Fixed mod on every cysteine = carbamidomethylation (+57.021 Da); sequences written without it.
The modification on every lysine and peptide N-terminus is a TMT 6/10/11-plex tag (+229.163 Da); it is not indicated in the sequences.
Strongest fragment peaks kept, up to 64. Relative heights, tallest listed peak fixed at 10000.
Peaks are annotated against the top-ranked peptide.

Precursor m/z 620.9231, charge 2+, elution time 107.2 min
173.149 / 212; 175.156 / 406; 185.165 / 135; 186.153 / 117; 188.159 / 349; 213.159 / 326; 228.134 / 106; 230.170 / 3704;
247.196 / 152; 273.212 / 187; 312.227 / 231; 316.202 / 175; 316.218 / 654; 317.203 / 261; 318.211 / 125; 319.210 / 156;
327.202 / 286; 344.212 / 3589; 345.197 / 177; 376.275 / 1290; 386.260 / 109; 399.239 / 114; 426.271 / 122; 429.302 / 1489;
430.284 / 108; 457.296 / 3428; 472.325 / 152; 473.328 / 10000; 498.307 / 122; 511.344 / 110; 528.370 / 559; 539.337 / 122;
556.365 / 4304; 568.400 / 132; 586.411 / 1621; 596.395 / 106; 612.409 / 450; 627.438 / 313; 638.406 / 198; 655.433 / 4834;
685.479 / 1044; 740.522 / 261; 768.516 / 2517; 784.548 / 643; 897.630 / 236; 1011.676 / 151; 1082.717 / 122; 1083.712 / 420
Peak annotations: 376.28 -> y1; 473.33 -> y2; 586.41 -> y3; 685.48 -> y4; 784.55 -> y5; 897.63 -> y6; 344.21 -> b1; 457.30 -> b2; 556.37 -> b3; 655.43 -> b4; 768.52 -> b5; 568.40 -> y3-18; 539.34 -> b3-17; 638.41 -> b4-17; 316.22 -> a1; 429.30 -> a2; 528.37 -> a3; 627.44 -> a4; 740.52 -> a5; 612.41 -> prec-17^2+; 185.17 -> internal-LV-28; 213.16 -> internal-LV; 312.23 -> internal-LVV; 230.17 -> intact tag
Leading candidate: NLVVIPK
Probability: 99%
Lower-ranked matches: none
Error: -0.3 ppm
Observed mass: 1239.832 Da

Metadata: The sample originates from Mus musculus. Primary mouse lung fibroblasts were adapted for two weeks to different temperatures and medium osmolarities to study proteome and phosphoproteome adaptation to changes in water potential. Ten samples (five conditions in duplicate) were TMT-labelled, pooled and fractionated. Experimental condition: material: primary lung fibroblasts; tmt channels: control, hypoosmotic, hyperosmotic, low temperature, high temperature (duplicates) mixed in one run. Peptides were produced with trypsin as the protease. Mass spectrometer: Q Exactive. Fragmentation method: HCD.